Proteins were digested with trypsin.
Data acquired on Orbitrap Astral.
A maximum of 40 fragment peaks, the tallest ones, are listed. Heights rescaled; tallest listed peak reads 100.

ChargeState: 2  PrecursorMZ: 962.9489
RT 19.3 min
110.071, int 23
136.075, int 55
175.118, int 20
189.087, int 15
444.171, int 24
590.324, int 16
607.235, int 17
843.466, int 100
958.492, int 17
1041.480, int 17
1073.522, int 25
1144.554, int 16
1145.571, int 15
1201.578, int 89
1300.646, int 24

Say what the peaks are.
175.12: y1; 590.32: y5; 843.47: y8; 958.49: y9; 1073.52: y10; 1144.55: y11; 1201.58: y12; 1300.65: y13; 189.09: b2; 444.17: b5-H2O; 607.24: b6-H2O; 136.08: immonium Y

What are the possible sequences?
{"STGTDYVGADDPGVQSVTR": 0.99}